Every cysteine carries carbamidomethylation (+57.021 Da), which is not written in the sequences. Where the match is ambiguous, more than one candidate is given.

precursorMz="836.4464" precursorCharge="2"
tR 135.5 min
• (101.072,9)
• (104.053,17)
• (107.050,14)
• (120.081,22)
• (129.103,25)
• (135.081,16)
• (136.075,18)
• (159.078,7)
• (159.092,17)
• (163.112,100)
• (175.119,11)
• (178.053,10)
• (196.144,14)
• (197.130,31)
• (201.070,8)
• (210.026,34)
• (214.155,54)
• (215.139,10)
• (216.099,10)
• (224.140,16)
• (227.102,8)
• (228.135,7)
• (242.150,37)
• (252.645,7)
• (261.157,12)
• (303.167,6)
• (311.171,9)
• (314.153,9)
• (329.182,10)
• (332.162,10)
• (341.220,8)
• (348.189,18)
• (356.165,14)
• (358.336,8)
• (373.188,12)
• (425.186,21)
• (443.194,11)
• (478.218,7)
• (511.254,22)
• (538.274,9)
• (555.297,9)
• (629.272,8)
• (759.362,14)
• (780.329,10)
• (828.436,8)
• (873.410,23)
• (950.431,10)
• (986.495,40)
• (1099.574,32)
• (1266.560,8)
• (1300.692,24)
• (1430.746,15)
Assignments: 261.157 = y2+ +NK, 348.189 = y3+ +S, 511.254 = y4+ +Y, 759.362 = y6+ +TF, 873.410 = y7+ +N, 986.495 = y8+ +I, 1099.574 = y9+ +I, 1430.746 = y12+ +MSL, 242.150 = b2+ +QL, 373.188 = b3+ +M, 129.103 = y1-H2O+, 224.140 = b2-H2O+, 356.165 = b3-NH3+, 443.194 = b4-NH3+, 555.297 = b5-H2O+, 101.072 = a1+, 214.155 = a2+, 216.099 = internal NT, 228.135 = internal IN, 311.171 = internal INT-H2O, 314.153 = internal LMS-H2O, 329.182 = internal INT, 332.162 = internal LMS, 341.220 = internal IIN, 104.053 = M immonium, 120.081 = F immonium, 136.075 = Y immonium
What it could be:
1. QLMSLIINTFYSNK (99%)
PTMs: none | Calculated monoisotopic mass: 1670.8702 Da | Explained intensity: 54% | Bond coverage: 9 of 13 | Measured neutral mass: 1670.878 Da | Cleavage: one end was not made by the enzyme | Order not fixed by the main ion series: Q1-L2, S4-L5, T9-F10, N13-K14

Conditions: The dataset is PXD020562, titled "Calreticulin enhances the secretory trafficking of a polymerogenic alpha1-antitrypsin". Origin (species): Homo sapiens. Proteolytic enzyme: trypsin. Fragmentation was done with HCD.